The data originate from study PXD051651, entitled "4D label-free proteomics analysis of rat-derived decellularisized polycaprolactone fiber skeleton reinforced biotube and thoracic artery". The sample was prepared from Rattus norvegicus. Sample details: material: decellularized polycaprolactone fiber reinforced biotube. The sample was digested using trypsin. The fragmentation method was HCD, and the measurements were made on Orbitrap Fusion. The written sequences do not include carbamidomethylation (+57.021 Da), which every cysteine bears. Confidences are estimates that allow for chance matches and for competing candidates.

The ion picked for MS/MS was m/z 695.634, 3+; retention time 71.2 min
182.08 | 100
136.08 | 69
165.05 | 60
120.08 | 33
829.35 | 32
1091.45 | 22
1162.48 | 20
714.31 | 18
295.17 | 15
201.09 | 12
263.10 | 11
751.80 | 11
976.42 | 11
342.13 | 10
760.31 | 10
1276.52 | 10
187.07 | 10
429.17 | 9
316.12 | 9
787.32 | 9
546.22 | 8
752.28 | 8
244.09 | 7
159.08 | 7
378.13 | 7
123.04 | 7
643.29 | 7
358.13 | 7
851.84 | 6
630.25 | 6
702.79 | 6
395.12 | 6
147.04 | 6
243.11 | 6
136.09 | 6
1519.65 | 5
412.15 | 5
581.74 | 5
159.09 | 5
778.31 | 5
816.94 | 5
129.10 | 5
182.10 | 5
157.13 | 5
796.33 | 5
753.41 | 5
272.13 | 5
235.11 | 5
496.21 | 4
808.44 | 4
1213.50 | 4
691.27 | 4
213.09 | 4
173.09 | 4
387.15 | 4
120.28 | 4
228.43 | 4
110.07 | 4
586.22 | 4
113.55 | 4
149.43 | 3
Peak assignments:
  110.07 imm. H
  120.08 imm. F
  136.08 imm. Y
  159.08 internal-AD-CO
  173.09 internal-AE-CO
  182.08 y1
  187.07 internal-AD
  201.09 internal-AE
  235.11 internal-DF-CO
  243.11 internal-NQ
  244.09 internal-QD
  263.10 internal-DF
  295.17 y2
  316.12 internal-DAE
  358.13 internal-NQD
  378.13 internal-DFD
  387.15 internal-DAEA
  429.17 internal-DANQ
  496.21 b5
  546.22 b10++
  581.74 b11++
  630.25 b12-NH3++
  643.29 b6
  702.79 b13++
  714.31 b7
  751.80 b14-NH3++
  760.31 b14++
  787.32 b15-NH3++
  829.35 b8
  851.84 b16-NH3++
  976.42 b9
  1091.45 b10
  1162.48 b11
  1276.52 b12
Proposed peptides:
- GSVHDFADFDANQDAEALY	high
Elemental formula: C91H125N23O34; Theoretical neutral mass: 2083.8759 Da; Intensity explained: 73%; Cleavages seen: 12 of 18; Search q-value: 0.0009; Specificity: one end was not made by the enzyme; Order taken from the database: G1-D5, A15-A17